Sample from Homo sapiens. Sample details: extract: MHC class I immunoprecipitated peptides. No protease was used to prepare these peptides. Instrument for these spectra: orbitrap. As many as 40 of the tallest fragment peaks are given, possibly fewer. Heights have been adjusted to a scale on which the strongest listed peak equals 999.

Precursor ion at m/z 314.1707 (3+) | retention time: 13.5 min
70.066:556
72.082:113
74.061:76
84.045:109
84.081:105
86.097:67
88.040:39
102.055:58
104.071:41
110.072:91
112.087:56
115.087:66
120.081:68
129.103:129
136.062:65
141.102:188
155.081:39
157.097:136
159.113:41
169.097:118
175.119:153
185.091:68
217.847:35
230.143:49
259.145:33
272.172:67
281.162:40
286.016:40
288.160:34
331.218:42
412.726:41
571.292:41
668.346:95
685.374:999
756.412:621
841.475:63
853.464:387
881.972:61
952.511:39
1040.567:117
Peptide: SPAPAGERR - firm, 99%
Modifications: none | Molecular formula: C38H65N15O13 | Theoretical neutral mass: 939.4886 Da | Bonds covered: 6 of 8 | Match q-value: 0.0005 | Species: Homo sapiens | Neutral mass: 939.490 Da | Order taken from the database: P4-A5, G6-E7
Peak annotations: 70.066 = imm(P) | 84.045 = imm(E-H2O) | 102.055 = imm(E) | 112.087 = imm(R-NH3) | 141.102 = int(PA-CO) | 157.097 = a2 | 169.097 = int(PA) | 175.119 = y1 | 185.091 = b2 | 259.145 = y4++ | 331.218 = y2 | 571.292 = y5-NH3 | 668.346 = y6-NH3 | 685.374 = y6 | 756.412 = y7 | 853.464 = y8